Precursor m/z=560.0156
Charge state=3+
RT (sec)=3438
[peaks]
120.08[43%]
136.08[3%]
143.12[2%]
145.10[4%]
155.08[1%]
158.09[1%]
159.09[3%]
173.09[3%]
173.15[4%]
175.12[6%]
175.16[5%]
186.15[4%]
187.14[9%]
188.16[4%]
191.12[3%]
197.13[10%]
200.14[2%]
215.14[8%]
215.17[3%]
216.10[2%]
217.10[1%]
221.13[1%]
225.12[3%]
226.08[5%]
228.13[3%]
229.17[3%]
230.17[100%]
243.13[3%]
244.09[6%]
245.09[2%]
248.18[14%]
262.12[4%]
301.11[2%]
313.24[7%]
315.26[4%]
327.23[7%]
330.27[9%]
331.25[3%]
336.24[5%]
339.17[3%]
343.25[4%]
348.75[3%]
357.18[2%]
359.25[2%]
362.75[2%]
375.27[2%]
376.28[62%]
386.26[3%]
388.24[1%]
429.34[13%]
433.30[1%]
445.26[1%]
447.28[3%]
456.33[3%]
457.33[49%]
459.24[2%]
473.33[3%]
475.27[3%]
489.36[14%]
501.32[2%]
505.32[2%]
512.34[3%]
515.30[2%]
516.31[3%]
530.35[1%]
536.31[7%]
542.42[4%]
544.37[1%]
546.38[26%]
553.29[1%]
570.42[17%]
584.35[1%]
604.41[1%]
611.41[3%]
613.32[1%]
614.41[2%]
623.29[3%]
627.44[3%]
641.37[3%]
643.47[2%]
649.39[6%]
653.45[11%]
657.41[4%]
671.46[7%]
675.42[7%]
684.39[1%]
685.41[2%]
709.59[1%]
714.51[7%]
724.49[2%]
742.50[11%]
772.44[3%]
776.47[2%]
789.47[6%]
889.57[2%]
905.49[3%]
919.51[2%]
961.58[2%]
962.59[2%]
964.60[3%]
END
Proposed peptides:
1) K(tmt)VITAFNEGLK(tmt) (prob. 95%)
Chemical formula: C72[13C]8H134N16[15N]2O20; Error: +1.1 ppm; Share of listed intensity explained: 73%; Backbone bonds with an ion: 9 of 10; Observed mass: 1677.025 Da; Order taken from the database: K1-V2
Peak annotations: 120.08 -> immonium F | 145.10 -> internal-TA-CO | 155.08 -> internal-TA-H2O | 173.09 -> internal-TA | 187.14 -> internal-IT-CO | 197.13 -> internal-IT-H2O | 215.14 -> internal-IT | 216.10 -> internal-NE-CO | 226.08 -> internal-NE-H2O | 230.17 -> cleaved tag | 244.09 -> internal-NE | 262.12 -> internal-FN | 301.11 -> internal-NEG | 327.23 -> b4-H2O(2+) | 330.27 -> a1 | 336.24 -> b4(2+) | 359.25 -> y1-NH3 | 362.75 -> b5-H2O(2+) | 376.28 -> y1 | 429.34 -> a2 | 457.33 -> b2 | 489.36 -> y2 | 542.42 -> a3 | 546.38 -> y3 | 570.42 -> b3 | 643.47 -> a4 | 653.45 -> b4-H2O | 657.41 -> y4-H2O | 671.46 -> b4 | 675.42 -> y4 | 714.51 -> a5 | 724.49 -> b5-H2O | 742.50 -> b5 | 772.44 -> y5-NH3 | 789.47 -> y5 | 889.57 -> b6 | 919.51 -> y6-NH3

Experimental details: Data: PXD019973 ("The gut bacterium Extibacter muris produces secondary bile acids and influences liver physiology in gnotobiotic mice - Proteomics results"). Sample from Mus musculus. Recorded for this sample: material: liver. Digestion was done with trypsin. Mass spectrometer: Q Exactive HF.